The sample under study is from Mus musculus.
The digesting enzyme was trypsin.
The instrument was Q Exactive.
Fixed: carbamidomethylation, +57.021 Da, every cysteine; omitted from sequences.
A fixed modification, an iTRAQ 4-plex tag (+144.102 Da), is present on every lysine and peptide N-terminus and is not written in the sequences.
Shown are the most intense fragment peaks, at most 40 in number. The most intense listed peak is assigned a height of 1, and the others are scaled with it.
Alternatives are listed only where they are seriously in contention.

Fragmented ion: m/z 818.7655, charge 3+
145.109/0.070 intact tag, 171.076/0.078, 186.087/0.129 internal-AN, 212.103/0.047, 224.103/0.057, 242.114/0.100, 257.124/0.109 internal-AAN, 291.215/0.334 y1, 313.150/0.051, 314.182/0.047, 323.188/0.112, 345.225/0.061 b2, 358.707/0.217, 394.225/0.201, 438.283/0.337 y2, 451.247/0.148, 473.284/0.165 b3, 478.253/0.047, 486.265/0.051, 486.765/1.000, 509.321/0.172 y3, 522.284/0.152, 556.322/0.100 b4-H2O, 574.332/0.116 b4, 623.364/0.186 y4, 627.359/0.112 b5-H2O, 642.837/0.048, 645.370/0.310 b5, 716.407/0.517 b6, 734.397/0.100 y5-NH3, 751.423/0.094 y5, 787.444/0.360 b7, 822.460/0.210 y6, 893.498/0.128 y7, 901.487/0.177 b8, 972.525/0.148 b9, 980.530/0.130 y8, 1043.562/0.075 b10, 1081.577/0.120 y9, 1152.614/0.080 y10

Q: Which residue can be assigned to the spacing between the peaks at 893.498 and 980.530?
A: Gap: 87.032 | Match: serine (S) | Residue mass: 87.032

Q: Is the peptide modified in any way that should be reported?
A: Modifications to report: none.

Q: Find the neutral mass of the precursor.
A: Subtract 1.00728 from the m/z and multiply the result by 3: 2453.275 Da.

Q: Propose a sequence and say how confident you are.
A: TVQTAAANAASTAATSAAQNAFK - 99%

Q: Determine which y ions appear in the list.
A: y1, y2, y3, y4, y5, y6, y7, y8, y9 and y10.

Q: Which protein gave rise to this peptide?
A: Secretory carrier-associated membrane protein 1 (Scamp1, Q8K021), residues 312 to 334.

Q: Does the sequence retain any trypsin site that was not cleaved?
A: Zero.